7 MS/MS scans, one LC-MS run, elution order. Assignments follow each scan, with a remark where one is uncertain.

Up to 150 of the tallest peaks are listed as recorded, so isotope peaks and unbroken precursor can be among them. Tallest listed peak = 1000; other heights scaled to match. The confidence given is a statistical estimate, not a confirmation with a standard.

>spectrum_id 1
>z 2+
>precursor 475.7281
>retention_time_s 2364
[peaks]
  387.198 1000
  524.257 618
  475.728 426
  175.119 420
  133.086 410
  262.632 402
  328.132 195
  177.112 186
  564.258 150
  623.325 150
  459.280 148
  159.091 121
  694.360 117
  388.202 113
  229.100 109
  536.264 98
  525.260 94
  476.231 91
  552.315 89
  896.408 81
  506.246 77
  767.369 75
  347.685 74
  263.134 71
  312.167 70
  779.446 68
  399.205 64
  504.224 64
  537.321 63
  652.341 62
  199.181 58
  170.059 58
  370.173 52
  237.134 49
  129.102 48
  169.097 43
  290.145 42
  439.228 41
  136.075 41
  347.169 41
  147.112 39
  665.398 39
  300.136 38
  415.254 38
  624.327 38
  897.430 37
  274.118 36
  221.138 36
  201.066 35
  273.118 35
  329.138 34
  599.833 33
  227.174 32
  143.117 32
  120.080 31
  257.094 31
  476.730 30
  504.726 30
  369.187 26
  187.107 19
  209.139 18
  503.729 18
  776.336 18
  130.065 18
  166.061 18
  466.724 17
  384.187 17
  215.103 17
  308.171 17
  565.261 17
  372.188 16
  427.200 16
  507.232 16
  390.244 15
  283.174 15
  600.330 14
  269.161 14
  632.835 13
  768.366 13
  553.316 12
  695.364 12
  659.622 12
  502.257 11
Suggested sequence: C(pyrocam)LAVHPDR - fair
Ion assignments:
- 175.119: y1+
- 209.139: internal VH-CO
- 229.100: a2+
- 237.134: internal VH
- 257.094: b2+
- 262.632: y4++
- 263.134: y4++ isotope
- 273.118: y2-NH3+
- 290.145: y2+
- 300.136: a3+
- 308.171: internal AVH
- 312.167: y5++
- 328.132: b3+
- 329.138: b3+ isotope
- 347.685: y6++
- 369.187: y3-H2O+
- 370.173: y3-NH3+
- 387.198: y3+
- 388.202: y3+ isotope
- 399.205: a4+
- 427.200: b4+
- 466.724: p-H2O++
- 475.728: p++
- 476.231: p++ isotope
- 476.730: p++ 2nd isotope
- 506.246: y4-H2O+
- 507.232: y4-NH3+
- 524.257: y4+
- 525.260: y4+ isotope
- 536.264: a5+
- 564.258: b5+
- 565.261: b5+ isotope
- 623.325: y5+
- 624.327: y5+ isotope
- 694.360: y6+
- 695.364: y6+ isotope
- 776.336: b7+

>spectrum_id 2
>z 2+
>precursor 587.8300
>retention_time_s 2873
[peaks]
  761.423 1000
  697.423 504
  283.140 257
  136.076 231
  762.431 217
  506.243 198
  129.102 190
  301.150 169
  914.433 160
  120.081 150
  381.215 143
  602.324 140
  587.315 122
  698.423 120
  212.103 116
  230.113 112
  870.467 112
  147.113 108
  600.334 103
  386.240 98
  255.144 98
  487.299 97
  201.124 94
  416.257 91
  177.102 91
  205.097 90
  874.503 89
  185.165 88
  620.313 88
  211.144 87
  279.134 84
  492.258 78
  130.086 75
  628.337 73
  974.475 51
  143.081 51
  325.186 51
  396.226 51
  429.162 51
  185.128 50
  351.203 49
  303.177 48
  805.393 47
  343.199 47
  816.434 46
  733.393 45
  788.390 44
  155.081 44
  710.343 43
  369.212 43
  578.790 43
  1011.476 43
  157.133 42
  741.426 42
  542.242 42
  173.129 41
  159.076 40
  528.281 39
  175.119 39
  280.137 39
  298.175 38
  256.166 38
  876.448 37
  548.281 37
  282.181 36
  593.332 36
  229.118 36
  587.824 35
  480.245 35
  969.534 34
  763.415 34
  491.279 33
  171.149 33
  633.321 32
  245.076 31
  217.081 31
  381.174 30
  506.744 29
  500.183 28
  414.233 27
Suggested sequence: AASALPALVM(ox)SK - firm
Modified residues: oxidation on M10 | Precursor error: +2.3 ppm | Protein match: Large ribosomal subunit protein uL4 (Rpl4, Q9D8E6) | Taxon: Mus musculus
Ion assignments:
- 129.102: y1-H2O+
- 130.086: y1-NH3+
- 143.081: b2+
- 147.113: y1+
- 212.103: b3-H2O+
- 230.113: b3+
- 282.181: internal ALP
- 283.140: b4-H2O+
- 301.150: b4+
- 343.199: internal ASAL
- 369.212: internal SALP
- 381.174: y3+
- 381.215: y7++
- 386.240: a5+
- 396.226: b5-H2O+
- 414.233: b5+
- 480.245: y4+
- 528.281: internal PALVM(ox)
- 587.824: p++
- 593.332: y5+
- 697.423: y7-CH4SO+
- 698.423: y7-CH4SO+ isotope
- 761.423: y7+
- 762.431: y7+ isotope
- 874.503: y8+

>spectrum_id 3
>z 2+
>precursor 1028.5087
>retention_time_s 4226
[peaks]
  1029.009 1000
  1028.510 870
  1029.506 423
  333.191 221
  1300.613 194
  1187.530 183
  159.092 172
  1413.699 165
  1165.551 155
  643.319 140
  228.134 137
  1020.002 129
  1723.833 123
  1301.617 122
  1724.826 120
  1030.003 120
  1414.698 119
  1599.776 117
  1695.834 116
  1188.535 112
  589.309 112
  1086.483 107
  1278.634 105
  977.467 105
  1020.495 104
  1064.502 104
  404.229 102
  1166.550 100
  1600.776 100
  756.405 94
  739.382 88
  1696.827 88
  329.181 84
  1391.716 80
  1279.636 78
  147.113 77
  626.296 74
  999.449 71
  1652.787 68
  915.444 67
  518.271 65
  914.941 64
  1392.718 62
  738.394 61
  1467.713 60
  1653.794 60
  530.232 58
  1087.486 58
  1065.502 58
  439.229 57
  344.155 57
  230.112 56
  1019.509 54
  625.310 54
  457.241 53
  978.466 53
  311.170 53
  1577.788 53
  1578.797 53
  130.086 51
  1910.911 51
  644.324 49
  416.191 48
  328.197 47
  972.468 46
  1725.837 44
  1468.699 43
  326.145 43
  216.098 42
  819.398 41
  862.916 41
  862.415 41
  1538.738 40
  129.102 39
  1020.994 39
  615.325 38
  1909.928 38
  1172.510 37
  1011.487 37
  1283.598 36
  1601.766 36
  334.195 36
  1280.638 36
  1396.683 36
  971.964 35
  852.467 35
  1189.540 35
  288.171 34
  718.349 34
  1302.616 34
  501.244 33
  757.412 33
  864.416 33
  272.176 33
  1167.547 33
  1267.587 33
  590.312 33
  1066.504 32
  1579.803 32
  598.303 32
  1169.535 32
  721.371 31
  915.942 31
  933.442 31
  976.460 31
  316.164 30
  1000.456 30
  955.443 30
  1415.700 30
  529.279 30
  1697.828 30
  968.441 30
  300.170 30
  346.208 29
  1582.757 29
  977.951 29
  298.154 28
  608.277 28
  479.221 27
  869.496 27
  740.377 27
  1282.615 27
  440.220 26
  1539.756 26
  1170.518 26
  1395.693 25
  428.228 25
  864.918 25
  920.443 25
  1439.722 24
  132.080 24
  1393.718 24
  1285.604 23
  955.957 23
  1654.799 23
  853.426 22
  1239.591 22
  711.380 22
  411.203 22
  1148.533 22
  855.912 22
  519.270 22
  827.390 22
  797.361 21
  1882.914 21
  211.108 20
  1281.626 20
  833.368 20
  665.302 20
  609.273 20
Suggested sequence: no reliable match

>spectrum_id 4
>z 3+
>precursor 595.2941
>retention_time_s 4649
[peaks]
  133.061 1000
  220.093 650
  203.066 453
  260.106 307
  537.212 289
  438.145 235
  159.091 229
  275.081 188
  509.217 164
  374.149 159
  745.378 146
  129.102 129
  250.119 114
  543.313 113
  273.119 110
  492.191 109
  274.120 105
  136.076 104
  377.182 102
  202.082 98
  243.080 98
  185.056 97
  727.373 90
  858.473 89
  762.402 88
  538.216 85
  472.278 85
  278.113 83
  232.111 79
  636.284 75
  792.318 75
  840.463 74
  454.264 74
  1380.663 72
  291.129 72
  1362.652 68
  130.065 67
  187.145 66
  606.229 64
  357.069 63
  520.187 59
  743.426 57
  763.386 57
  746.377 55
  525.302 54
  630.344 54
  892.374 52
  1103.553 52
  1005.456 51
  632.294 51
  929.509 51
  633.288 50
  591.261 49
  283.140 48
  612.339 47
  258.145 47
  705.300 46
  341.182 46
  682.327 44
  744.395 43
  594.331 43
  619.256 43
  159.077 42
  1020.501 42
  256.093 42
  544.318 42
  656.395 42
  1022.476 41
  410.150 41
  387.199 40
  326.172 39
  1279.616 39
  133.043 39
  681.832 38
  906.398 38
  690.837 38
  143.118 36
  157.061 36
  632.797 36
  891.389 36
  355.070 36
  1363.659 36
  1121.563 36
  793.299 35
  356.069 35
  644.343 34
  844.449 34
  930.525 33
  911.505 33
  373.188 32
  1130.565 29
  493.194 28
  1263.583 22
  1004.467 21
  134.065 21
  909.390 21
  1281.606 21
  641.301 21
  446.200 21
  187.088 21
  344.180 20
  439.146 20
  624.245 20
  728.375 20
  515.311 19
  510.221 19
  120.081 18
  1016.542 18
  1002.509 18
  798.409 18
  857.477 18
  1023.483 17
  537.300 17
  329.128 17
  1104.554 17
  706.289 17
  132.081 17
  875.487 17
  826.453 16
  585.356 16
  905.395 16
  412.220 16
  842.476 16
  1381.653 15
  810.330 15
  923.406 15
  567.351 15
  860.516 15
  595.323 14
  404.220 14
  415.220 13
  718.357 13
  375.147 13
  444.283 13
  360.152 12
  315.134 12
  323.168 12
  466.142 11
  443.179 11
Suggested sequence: VC(cam)NYVSWIKQ(deam)TIASN - firm
Modified residues: carbamidomethylation on C2 and deamidation on Q10 | Precursor error: -0.3 ppm | Protein match: Serine protease 1 (PRSS1, P00760) | Taxon: Bos taurus
Ion assignments:
- 133.043: immonium C(cam)
- 133.061: y1+
- 134.065: y1+ isotope
- 136.076: immonium Y
- 159.077: internal AS
- 159.091: immonium W
- 202.082: y2-H2O+
- 203.066: y2-NH3+
- 220.093: y2+
- 232.111: a2+
- 250.119: internal NY-CO
- 258.145: internal KQ(deam)
- 260.106: b2+
- 273.119: y3-H2O+
- 274.120: internal SW
- 275.081: internal C(cam)N
- 278.113: internal NY
- 291.129: y3+
- 326.172: internal Q(deam)TI-H2O
- 344.180: internal Q(deam)TI
- 373.188: y7-NH3++
- 374.149: b3+
- 377.182: internal NYV
- 387.199: internal SWI
- 415.220: internal Q(deam)TIA
- 438.145: internal C(cam)NY
- 439.146: internal C(cam)NY isotope
- 472.278: internal IKQ(deam)T
- 509.217: a4+
- 510.221: a4+ isotope
- 520.187: b4-NH3+
- 537.212: b4+
- 538.216: b4+ isotope
- 619.256: b5-NH3+
- 636.284: b5+
- 681.832: b11-H2O++
- 682.327: b11-NH3++
- 690.837: b11++
- 705.300: b6-H2O+
- 706.289: b6-NH3+
- 744.395: y7-H2O+
- 745.378: y7-NH3+
- 746.377: y7-NH3+ isotope
- 762.402: y7+
- 857.477: y8-H2O+
- 875.487: y8+
- 891.389: b7-H2O+
- 892.374: b7-NH3+
- 909.390: b7+
- 1004.467: b8-H2O+
- 1005.456: b8-NH3+
- 1022.476: b8+
- 1023.483: b8+ isotope
- 1279.616: b10+
- 1362.652: b11-H2O+
- 1363.659: b11-H2O+ isotope
- 1380.663: b11+

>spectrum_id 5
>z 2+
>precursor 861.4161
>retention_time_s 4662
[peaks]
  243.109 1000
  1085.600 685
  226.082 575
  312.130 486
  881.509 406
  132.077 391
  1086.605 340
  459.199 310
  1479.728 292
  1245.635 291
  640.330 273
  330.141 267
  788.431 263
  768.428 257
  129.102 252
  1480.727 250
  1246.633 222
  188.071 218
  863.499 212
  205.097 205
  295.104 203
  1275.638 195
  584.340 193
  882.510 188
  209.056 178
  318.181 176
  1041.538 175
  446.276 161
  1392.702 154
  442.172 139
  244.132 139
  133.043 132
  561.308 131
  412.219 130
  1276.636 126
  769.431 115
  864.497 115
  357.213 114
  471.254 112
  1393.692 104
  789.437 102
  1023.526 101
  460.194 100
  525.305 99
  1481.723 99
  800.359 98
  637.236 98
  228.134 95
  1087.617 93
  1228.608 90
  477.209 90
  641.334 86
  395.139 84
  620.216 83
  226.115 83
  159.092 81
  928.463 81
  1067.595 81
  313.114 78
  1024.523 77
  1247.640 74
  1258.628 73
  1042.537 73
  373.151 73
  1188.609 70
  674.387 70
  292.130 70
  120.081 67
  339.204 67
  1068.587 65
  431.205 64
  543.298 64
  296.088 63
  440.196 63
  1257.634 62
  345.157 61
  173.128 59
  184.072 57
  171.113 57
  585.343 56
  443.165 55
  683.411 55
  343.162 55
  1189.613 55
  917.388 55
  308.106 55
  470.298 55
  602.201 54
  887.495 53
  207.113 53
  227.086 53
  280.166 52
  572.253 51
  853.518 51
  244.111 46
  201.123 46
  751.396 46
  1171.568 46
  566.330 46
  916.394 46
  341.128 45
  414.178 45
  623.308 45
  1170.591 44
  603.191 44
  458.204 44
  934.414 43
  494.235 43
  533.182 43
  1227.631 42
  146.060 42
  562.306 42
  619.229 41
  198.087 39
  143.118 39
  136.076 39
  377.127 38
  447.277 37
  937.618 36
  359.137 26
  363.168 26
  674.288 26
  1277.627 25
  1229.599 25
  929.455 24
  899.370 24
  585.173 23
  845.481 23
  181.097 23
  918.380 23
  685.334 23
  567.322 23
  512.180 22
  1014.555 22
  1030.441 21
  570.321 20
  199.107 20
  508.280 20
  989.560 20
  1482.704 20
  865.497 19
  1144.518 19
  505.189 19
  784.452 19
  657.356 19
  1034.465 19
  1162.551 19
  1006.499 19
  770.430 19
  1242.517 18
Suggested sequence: NQSFC(cam)PTVNLDKLW - firm
Modified residues: carbamidomethylation on C5 | Precursor error: -3.9 ppm | Protein match: Large ribosomal subunit protein uL15 (Rpl27a, P14115) | Taxon: Mus musculus
Ion assignments:
- 120.081: immonium F
- 133.043: immonium C(cam)
- 159.092: immonium W
- 171.113: internal PT-CO
- 173.128: internal TV-CO
- 181.097: internal PT-H2O
- 199.107: internal PT
- 201.123: internal TV
- 205.097: y1+
- 226.082: b2-NH3+
- 227.086: b2-NH3+ isotope
- 228.134: internal NL
- 243.109: b2+
- 244.111: b2+ isotope
- 308.106: internal FC(cam)
- 312.130: b3-H2O+
- 313.114: b3-NH3+
- 318.181: y2+
- 330.141: b3+
- 341.128: internal C(cam)PT-H2O
- 343.162: internal NLD
- 345.157: internal QSF-H2O
- 357.213: internal LDK
- 359.137: internal C(cam)PT
- 363.168: internal QSF
- 377.127: internal SFC(cam)-H2O
- 395.139: internal SFC(cam)
- 412.219: internal PTVN
- 446.276: y3+
- 447.277: y3+ isotope
- 458.204: internal C(cam)PTV
- 459.199: b4-H2O+
- 470.298: internal LDKL
- 471.254: internal NLDK
- 477.209: b4+
- 525.305: internal PTVNL
- 543.298: y9++
- 561.308: y4+
- 562.306: y4+ isotope
- 619.229: b5-H2O+
- 620.216: b5-NH3+
- 637.236: b5+
- 640.330: internal PTVNLD
- 641.334: internal PTVNLD isotope
- 657.356: y5-NH3+
- 674.387: y5+
- 788.431: y6+
- 789.437: y6+ isotope
- 887.495: y7+
- 916.394: b8-H2O+
- 917.388: b8-NH3+
- 934.414: b8+
- 1030.441: b9-H2O+
- 1067.595: y9-H2O+
- 1085.600: y9+
- 1086.605: y9+ isotope
- 1087.617: y9+ 2nd isotope
- 1144.518: b10-NH3+
- 1227.631: y10-H2O+
- 1228.608: y10-NH3+
- 1245.635: y10+
- 1246.633: y10+ isotope
- 1247.640: y10+ 2nd isotope
- 1392.702: y11+
- 1479.728: y12+
- 1480.727: y12+ isotope
- 1481.723: y12+ 2nd isotope

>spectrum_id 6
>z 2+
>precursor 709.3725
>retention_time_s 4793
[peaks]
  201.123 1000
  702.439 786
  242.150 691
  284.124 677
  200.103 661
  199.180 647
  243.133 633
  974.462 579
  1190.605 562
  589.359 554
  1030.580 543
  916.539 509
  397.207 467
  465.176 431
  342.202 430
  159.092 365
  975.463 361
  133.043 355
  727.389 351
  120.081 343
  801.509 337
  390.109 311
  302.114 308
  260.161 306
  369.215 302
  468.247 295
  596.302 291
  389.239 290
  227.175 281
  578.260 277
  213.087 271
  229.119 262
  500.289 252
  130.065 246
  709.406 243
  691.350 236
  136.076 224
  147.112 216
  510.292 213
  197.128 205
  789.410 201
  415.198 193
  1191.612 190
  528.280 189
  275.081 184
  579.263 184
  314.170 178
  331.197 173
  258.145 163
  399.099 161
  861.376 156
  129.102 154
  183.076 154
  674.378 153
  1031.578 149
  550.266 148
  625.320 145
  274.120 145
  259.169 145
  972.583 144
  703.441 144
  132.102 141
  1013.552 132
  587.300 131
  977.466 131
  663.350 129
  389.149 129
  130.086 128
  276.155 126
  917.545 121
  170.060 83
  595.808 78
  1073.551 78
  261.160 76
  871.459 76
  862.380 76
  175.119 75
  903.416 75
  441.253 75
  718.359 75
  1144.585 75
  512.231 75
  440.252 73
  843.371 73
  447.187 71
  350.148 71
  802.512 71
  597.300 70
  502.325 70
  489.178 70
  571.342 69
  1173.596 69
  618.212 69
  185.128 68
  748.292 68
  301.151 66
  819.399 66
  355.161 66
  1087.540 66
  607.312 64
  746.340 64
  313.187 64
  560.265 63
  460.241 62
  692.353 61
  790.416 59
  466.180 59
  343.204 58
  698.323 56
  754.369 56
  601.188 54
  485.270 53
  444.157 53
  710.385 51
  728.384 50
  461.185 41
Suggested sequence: IIDWYPDAIAQL - firm
Modified residues: none | Precursor error: +1.1 ppm
Ion assignments:
- 132.102: y1+
- 136.076: immonium Y
- 159.092: immonium W
- 199.180: a2+
- 227.175: b2+
- 242.150: y2-H2O+
- 243.133: y2-NH3+
- 260.161: y2+
- 284.124: internal PDA
- 313.187: y3-H2O+
- 314.170: y3-NH3+
- 331.197: y3+
- 342.202: b3+
- 343.204: b3+ isotope
- 397.207: internal PDAI
- 415.198: internal IDW
- 447.187: internal YPDA
- 465.176: internal DWY
- 466.180: internal DWY isotope
- 468.247: internal PDAIA
- 500.289: a4+
- 528.280: b4+
- 578.260: internal IDWY
- 579.263: internal IDWY isotope
- 596.302: internal PDAIAQ
- 597.300: internal PDAIAQ isotope
- 663.350: a5+
- 691.350: b5+
- 692.353: b5+ isotope
- 727.389: y7+
- 903.416: b7+
- 974.462: b8+
- 975.463: b8+ isotope
- 1087.540: b9+

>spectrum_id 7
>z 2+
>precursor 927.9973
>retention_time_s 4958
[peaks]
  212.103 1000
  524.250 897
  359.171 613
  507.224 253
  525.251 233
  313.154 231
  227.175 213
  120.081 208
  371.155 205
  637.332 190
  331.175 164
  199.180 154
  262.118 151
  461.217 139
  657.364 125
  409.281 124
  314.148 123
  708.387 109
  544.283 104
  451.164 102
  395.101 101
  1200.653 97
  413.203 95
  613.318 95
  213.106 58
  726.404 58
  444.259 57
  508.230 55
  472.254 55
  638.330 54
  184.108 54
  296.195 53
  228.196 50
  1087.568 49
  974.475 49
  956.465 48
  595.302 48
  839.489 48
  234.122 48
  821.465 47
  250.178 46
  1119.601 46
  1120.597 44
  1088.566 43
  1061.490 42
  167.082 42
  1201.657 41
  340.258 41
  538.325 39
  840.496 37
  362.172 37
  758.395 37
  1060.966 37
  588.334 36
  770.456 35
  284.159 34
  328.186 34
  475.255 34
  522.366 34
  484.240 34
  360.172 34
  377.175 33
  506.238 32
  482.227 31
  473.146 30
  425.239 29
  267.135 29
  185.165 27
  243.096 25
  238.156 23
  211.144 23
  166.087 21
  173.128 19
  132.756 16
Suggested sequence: LILSETSIFDVLPNFF - good
Modified residues: none | Precursor error: -0.8 ppm | Protein match: Acetyl-CoA carboxylase 1 (Acaca, Q5SWU9) | Taxon: Mus musculus
Ion assignments:
- 120.081: immonium F
- 166.087: y1+
- 199.180: a2+
- 227.175: b2+
- 313.154: y2+
- 328.186: internal DVL
- 340.258: b3+
- 359.171: internal PNF
- 360.172: internal PNF isotope
- 362.172: internal FDV
- 409.281: b4-H2O+
- 425.239: internal DVLP
- 472.254: internal LPNF
- 475.255: internal IFDV
- 506.238: y4-H2O+
- 507.224: y4-NH3+
- 508.230: y4-NH3+ isotope
- 524.250: y4+
- 525.251: y4+ isotope
- 538.325: b5-H2O+
- 637.332: y5+
- 638.330: y5+ isotope
- 726.404: b7-H2O+
- 839.489: b8-H2O+
- 840.496: b8-H2O+ isotope
- 1119.601: b10+
- 1120.597: b10+ isotope
- 1200.653: b11-H2O+
- 1201.657: b11-H2O+ isotope

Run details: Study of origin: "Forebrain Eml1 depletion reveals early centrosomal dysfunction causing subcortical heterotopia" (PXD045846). Source organism: Mus musculus. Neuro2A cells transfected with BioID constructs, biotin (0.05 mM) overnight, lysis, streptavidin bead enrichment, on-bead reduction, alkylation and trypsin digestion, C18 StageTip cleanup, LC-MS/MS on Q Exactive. Conditions of this sample: strain: Neuro2A; material: cells; genotype: BioID-EML1 wild type; treatment: biotin; dose: 0.05 mM; extract: streptavidin pull-down of biotinylated proteins. For digestion, trypsin was used. MS instrument: Q Exactive | fragmentation: HCD.